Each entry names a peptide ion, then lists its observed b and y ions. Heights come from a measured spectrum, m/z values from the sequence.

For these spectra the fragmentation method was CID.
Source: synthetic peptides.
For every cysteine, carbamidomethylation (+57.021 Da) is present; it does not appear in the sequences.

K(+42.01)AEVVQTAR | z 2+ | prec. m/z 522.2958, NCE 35
175.119 4 y1
242.150 49 b2
246.156 7 y2
285.168 2 b5++
347.204 25 y3
371.193 45 b3
470.261 40 b4
475.262 49 y4
569.329 20 b5
574.331 80 y5
673.399 56 y6
697.388 10 b6
798.436 4 b7
802.442 100 y7
869.473 4 b8
873.479 12 y8

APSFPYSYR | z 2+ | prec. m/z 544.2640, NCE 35
169.097 3 b2
175.119 8 y1
256.129 5 b3
338.182 1 y2
343.169 24 y5++
403.198 20 b4
416.703 4 y6++
425.214 5 y3
460.219 2 y7++
500.250 7 b5
508.745 62 y8++
588.278 8 y4
663.314 5 b6
685.330 100 y5
750.346 1 b7
832.399 13 y6
913.409 9 b8
919.431 28 y7

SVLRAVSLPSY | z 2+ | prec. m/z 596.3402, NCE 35
182.081 1 y1
269.113 3 y2
366.166 75 y3
456.293 1 b4
462.287 4 b9++
479.250 7 y4
503.290 1 y9++
505.803 8 b10++
527.330 1 b5
566.282 6 y5
626.398 15 b6
665.350 3 y6
713.430 7 b7
826.515 100 b8
1005.573 1 y9
1010.599 3 b10

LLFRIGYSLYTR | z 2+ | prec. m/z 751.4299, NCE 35
227.175 4 b2
276.167 7 y2
350.729 8 b6++
374.244 3 b3
401.708 3 y6++
439.230 8 y3
475.777 4 b8++
530.345 28 b4
552.314 14 y4
564.812 11 y9++
613.850 4 b10++
638.346 31 y10++
639.346 28 y5
643.429 20 b5
664.374 7 b11++
694.888 14 y11++
700.450 14 b6
802.409 15 y6
859.431 100 y7
863.514 17 b7
950.546 15 b8
972.515 85 y8
1063.630 48 b9
1226.693 27 b10
1327.741 27 b11

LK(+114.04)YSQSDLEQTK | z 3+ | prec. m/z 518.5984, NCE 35
248.160 8 y2
253.134 5 y4++
260.150 4 b3++
303.666 13 b4++
309.676 17 y5++
356.229 25 b2
367.695 50 b5++
376.219 18 y3
410.706 31 y7++
411.211 45 b6++
468.725 70 b7++
474.735 8 y8++
505.262 100 y4
519.293 2 b3
525.267 6 b8++
589.788 16 b9++
599.783 43 y10++
606.325 11 b4
618.346 64 y5
653.817 22 b10++
704.341 23 b11++
720.852 13 y11++
733.373 52 y6
734.383 41 b5
820.405 58 y7
821.415 25 b6
936.442 11 b7

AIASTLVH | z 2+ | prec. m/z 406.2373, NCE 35
185.128 33 b2
255.145 2 y2
256.166 8 b3
314.177 1 y6++
343.198 3 b4
368.229 2 y3
370.719 1 y7++
444.245 1 b5
469.277 5 y4
556.309 15 y5
557.329 5 b6
627.346 100 y6

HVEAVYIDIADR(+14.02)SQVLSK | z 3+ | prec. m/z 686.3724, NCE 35
234.145 3 y2
237.135 8 b2
347.229 3 y3
366.177 1 b3
416.256 9 y7++
437.214 2 b4
446.297 1 y4
536.283 4 b5
556.293 1 b10++
565.830 19 y10++
613.806 2 b11++
623.344 2 y11++
661.388 2 y6
679.886 1 y12++
699.346 3 b6
742.381 1 b13++
761.417 7 y13++
806.410 4 b14++
810.951 5 y14++
812.430 3 b7
831.505 4 y7
846.470 13 y15++
855.944 14 b15++
910.991 100 y16++
912.486 27 b16++
927.457 7 b8
946.532 2 y8
956.002 5 b17++
960.525 29 y17++
1017.569 1 y9
1130.653 1 y10
1226.605 3 b11
1245.680 1 y11

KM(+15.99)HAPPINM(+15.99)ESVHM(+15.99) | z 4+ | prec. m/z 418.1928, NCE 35
166.053 3 y1
242.620 8 b4++
245.110 4 y4++
291.147 9 b5++
303.112 11 y2
309.631 2 y5++
339.673 3 b6++
351.505 75 b9+++
383.149 19 y6++
394.520 97 b10+++
396.215 20 b7++
402.181 100 y3
423.530 38 b11+++
440.170 3 y7++
453.237 76 b8++
456.553 2 b12+++
465.545 2 y12+++
484.234 10 b4
489.213 67 y4
496.712 8 y8++
502.239 5 b13+++
514.556 2 y13+++
526.754 16 b9++
545.239 5 y9++
581.286 2 b5
591.276 10 b10++
593.765 2 y10++
618.255 21 y5
634.792 2 b11++

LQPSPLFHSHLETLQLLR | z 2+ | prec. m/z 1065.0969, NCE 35
743.477 4 y6
744.386 1 b13++
747.415 1 y12++
783.440 2 b7
852.483 24 y14++
872.520 4 y7
895.999 2 y15++
920.499 3 b8
921.499 2 b16++
944.526 100 y16++
985.604 4 y8
1007.531 2 b9
1122.663 6 y9
1209.695 11 y10
1257.674 2 b11
1346.754 12 y11
1386.716 2 b12
1493.822 5 y12
1703.959 4 y14
1888.044 5 y16
1955.075 1 b17

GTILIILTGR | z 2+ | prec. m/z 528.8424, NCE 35
175.119 4 y1
232.140 7 y2
272.160 4 b3
333.188 21 y3
385.245 7 b4
393.266 100 y7++
446.272 9 y4
449.808 6 y8++
498.329 15 b5
500.332 14 y9++
559.356 10 y5
611.413 7 b6
672.440 5 y6
724.497 11 b7
785.524 3 y7
825.544 6 b8
882.566 2 b9

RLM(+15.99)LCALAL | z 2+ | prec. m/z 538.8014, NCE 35
203.139 6 y2
381.193 1 b6++
437.736 18 b7++
473.254 100 b8++
530.312 5 b4
690.343 1 b5
761.380 4 b6
874.464 16 b7
945.501 5 b8

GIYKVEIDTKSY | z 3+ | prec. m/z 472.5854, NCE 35
171.113 5 b2
182.081 1 y1
307.145 2 y5++
363.687 3 y6++
402.237 2 b7++
498.256 3 y4
541.790 3 y9++
613.283 7 y5
617.838 1 b11++
623.322 100 y10++
690.382 5 b6
726.367 1 y6

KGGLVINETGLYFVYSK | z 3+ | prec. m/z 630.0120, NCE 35
228.152 4 b5++
234.145 10 y2
284.694 2 b6++
341.716 2 b7++
356.229 4 b4
397.208 41 y3
403.708 28 y6++
406.237 10 b8++
455.298 17 b5
456.761 18 b9++
460.250 12 y7++
485.272 14 b10++
488.761 11 y8++
496.277 29 y4
539.284 21 y9++
541.814 74 b11++
568.382 17 b6
603.806 6 y10++
623.346 6 b12++
643.345 82 y5
660.827 7 y11++
682.425 10 b7
696.880 33 b13++
717.369 3 y12++
746.414 66 b14++
766.903 2 y13++
806.408 100 y6
811.467 15 b8
823.445 3 y14++
827.946 52 b15++
871.462 29 b16++
880.467 2 y16++
912.515 10 b9
919.492 12 y7
969.536 19 b10
976.514 38 y8
1077.562 7 y9
1082.620 12 b11
1245.684 1 b12

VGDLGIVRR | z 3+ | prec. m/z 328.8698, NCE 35
157.097 5 b2
175.119 2 y1
272.124 2 b3
300.701 4 y5++
357.243 14 y6++
414.756 39 y7++
443.267 100 y8++